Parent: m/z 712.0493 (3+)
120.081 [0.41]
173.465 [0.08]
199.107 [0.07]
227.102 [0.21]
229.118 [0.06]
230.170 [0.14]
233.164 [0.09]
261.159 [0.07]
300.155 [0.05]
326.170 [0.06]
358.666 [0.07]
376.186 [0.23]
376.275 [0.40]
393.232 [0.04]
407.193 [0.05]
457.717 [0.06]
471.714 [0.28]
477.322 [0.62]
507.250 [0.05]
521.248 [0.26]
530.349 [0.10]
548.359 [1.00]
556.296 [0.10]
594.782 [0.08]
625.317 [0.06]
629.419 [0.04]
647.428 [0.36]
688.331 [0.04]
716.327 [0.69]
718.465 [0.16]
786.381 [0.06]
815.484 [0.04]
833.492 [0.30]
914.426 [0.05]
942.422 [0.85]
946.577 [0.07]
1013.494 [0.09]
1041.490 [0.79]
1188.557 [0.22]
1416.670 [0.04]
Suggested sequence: [+229.1629]-YYC[+57.0215]PEVFLDAVATK[+229.1629]
Assignment confidence: 0.99
Lower-ranked matches: none in contention
Theoretical neutral mass: 2133.1222 Da
Precursor error: +1.8 ppm
Matched intensity: 88%
Cleavages seen: 12 of 13
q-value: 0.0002
Taxon: Chaetomium thermophilum
Neutral mass: 2133.126 Da
Order taken from the database: P4-E5
Explained peaks: 376.275 = y1, 477.322 = y2, 548.359 = y3, 647.428 = y4, 718.465 = y5, 833.492 = y6, 946.577 = y7, 393.232 = b1, 556.296 = b2, 716.327 = b3, 942.422 = b5, 1041.490 = b6, 1188.557 = b7, 1416.670 = b9, 530.349 = y3-H2O, 629.419 = y4-H2O, 815.484 = y6-H2O, 688.331 = a3, 914.426 = a5, 1013.494 = a6, 199.107 = PE-CO internal, 227.102 = PE internal, 229.118 = EV internal, 233.164 = FL-CO internal, 261.159 = FL internal, 300.155 = LDA internal, 326.170 = PEV internal, 376.186 = EVF internal, 120.081 = imm. F, 230.170 = intact tag

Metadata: The sample was prepared from Thermochaetoides thermophila. Recorded for this sample: strain: CGMCC 3.17990; material: mycelium; medium: CCM medium; time: 3 days growth; temperature: 30, 50 and 55 °C mixed in one TMT set; fraction: 9. Cleaved with trypsin. Fragmentation by HCD; spectra measured on Q Exactive Plus.